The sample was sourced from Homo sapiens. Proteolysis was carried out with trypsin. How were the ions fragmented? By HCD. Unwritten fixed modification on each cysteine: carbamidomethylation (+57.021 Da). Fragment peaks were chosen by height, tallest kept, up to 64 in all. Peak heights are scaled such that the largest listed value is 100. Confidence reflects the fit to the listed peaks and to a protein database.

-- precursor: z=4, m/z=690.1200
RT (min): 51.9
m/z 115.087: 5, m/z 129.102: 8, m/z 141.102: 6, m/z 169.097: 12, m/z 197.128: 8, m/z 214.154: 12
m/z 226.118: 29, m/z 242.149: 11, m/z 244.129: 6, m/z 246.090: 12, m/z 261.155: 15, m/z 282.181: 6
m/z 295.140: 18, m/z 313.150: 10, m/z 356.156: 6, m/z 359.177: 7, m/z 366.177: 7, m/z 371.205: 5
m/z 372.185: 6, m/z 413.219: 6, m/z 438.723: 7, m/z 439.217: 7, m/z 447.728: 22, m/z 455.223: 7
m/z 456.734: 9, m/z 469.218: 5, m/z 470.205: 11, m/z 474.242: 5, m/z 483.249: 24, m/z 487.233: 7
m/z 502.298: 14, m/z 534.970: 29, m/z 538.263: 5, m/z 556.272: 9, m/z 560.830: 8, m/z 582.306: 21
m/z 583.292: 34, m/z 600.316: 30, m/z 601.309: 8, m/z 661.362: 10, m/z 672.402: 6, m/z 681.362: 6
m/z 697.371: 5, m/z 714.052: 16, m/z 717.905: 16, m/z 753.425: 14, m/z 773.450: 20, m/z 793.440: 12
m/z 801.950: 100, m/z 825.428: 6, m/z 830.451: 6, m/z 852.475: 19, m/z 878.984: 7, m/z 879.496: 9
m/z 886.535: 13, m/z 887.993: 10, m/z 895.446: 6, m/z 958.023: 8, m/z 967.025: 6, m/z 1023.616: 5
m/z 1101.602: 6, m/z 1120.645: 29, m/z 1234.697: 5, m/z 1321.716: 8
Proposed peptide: QLMNLPQSAATPALSNPHLTAVLQNK (firm)
Molecular formula: C120H201N35O37S
Error: -4.9 ppm
Intensity explained: 78%
Backbone bonds with an ion: 18 of 25
Taxon: Homo sapiens
Assignments:
801.950,y15 2+
583.292,b5-NH3
600.316,b5
534.970,y15 3+
1120.645,y10
226.118,int. PQ
582.306,b5-H2O
773.450,y7
852.475,y16 2+
295.140,int. PQS-H2O
717.905,y13 2+
261.155,y2
502.298,y4
753.425,y14 2+
886.535,y8
169.097,int. PA
793.440,y15-NH3 2+
246.090,int. MN
214.154,a2
470.205,b4-NH3
242.149,b2
661.362,y12 2+
887.993,y17 2+
313.150,int. PQS
556.272,int. PQSAAT
129.102,y1-H2O
958.023,y19-H2O 2+
1321.716,y12
560.830,y10 2+
359.177,int. LMN
878.984,y17-H2O 2+
487.233,b4
455.223,int. PQSAA
244.129,y2-NH3
672.402,y6
141.102,int. PA-CO
372.185,y3-NH3
825.428,b7
967.025,y19 2+
282.181,int. PAL
697.371,b6
469.218,b4-H2O
1234.697,y11
371.205,y3-H2O